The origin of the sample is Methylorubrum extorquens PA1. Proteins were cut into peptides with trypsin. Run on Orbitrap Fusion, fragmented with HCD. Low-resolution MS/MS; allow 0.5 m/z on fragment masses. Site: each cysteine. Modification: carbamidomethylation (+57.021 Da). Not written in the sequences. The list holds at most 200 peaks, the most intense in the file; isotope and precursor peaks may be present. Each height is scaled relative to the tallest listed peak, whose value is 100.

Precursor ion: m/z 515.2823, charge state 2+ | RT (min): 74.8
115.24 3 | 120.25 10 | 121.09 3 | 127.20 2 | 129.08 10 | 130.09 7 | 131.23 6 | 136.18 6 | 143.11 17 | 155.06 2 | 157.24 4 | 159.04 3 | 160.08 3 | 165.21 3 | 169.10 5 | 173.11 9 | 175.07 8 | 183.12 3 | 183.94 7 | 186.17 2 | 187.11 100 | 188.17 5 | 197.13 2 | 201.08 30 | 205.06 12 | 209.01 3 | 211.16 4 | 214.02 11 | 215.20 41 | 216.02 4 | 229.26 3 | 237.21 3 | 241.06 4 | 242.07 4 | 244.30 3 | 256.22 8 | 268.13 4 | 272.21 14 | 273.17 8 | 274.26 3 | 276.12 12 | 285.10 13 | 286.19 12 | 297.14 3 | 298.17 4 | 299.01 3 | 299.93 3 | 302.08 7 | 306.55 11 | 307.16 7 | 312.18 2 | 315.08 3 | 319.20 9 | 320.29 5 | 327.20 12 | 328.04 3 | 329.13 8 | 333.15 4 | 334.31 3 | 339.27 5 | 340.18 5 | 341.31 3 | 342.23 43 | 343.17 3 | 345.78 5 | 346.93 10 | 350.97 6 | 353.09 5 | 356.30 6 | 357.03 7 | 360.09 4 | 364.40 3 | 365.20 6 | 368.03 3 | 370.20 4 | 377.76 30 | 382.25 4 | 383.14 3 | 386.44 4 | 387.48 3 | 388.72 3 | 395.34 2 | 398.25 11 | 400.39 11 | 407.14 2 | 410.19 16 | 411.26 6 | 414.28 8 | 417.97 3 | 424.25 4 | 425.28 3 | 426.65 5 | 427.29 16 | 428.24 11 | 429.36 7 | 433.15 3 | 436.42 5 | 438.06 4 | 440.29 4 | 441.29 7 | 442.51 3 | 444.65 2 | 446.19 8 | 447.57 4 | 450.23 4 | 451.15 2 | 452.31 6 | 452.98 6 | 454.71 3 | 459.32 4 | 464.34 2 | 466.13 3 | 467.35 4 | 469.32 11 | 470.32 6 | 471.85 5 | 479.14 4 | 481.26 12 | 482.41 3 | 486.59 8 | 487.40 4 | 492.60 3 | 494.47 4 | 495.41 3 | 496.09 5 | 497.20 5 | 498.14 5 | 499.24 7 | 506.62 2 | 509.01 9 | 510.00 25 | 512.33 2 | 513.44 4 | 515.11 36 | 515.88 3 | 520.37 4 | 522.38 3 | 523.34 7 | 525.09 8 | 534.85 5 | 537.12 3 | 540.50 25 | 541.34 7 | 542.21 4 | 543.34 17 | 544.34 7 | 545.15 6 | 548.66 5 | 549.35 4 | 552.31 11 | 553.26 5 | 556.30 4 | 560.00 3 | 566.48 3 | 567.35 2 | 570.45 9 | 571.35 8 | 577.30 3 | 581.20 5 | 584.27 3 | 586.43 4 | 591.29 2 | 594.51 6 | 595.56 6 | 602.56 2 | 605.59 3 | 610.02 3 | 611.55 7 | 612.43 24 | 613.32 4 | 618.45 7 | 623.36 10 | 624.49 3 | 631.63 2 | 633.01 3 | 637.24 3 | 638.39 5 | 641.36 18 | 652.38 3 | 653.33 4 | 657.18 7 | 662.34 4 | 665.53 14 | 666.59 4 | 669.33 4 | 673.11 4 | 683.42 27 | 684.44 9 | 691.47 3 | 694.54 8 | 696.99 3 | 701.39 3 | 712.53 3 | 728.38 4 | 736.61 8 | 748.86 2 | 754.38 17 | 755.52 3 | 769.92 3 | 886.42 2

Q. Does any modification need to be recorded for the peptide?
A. No modification to report.

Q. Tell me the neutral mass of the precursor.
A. The calculation (m/z − 1.00728) × 2 returns 1028.550 Da.

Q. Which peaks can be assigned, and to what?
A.
  205.06 y2 +EG
  276.12 y3 +A
  215.20 b2 +TL
  286.19 b3 +A
  428.24 b5 +AA
  612.43 b7 +IA
  683.42 b8 +A
  754.38 b9 +A
  329.13 y4-H2O
  197.13 b2-H2O
  268.13 b3-H2O
  410.19 b5-H2O
  523.34 b6-H2O
  187.11 a2
  411.26 b5-H2O M+1
  613.32 b7 M+1
  684.44 b8 M+1
  755.52 b9 M+1

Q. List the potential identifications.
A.
- TLAAAIAAAAEG (confidence 99%)